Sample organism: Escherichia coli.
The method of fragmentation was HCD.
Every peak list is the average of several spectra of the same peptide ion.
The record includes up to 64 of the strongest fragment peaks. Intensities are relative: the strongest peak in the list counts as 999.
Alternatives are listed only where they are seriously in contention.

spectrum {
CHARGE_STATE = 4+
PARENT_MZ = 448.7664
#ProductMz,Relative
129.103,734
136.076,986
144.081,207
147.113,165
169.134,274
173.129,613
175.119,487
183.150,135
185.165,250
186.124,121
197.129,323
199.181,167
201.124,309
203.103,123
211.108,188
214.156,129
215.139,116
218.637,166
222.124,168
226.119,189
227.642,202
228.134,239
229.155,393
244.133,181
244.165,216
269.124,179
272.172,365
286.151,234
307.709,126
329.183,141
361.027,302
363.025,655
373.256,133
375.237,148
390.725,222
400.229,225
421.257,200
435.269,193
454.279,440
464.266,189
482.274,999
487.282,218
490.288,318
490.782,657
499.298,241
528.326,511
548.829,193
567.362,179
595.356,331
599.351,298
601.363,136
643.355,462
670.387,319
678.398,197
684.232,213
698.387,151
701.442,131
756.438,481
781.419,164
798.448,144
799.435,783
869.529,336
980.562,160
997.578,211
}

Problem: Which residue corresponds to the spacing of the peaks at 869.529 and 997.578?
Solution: Gap 128.049: glutamine (Q), residue mass 128.059.

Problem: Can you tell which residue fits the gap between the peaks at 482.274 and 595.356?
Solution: Here the gap is 113.082, a match for leucine or isoleucine (L/I) with its residue mass of 113.084.

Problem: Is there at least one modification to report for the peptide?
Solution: No, none to report.

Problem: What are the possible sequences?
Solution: ERPVLTVQLLDKQPR
Confidence: confident, 99%
Could also be: none close

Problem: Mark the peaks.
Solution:
* 482.274 = b4
* 490.782 = y8-NH3(2+)
* 528.326 = y4
* 175.119 = y1
* 756.438 = y6
* 643.355 = y5
* 454.279 = a4
* 272.172 = y2
* 869.529 = y7
* 595.356 = b5
* 490.288 = y8-H2O(2+)
* 599.351 = y10(2+)
* 499.298 = y8(2+)
* 286.151 = b2
* 400.229 = y3
* 997.578 = y8
* 678.398 = b6-H2O
* 548.829 = y9(2+)
* 435.269 = y7(2+)
* 464.266 = b4-H2O
* 269.124 = b2-NH3
* 567.362 = a5
* 980.562 = y8-NH3
* 329.183 = int(TVQ)

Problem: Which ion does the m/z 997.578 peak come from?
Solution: Ion y8 is the peak at m/z 997.578: the last 8 residues (QLLDKQPR), charge 1+.

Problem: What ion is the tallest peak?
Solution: mz=482.274; ion=b4; description=the first 4 residues (ERPV), charge 1+

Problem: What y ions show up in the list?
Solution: y1, y2, y3, y4, y5, y6, y7, y8, y9 and y10.

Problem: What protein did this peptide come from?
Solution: Probable HTH-type transcriptional regulator YhaJ (yhaJ, P67660), residues 208 to 222.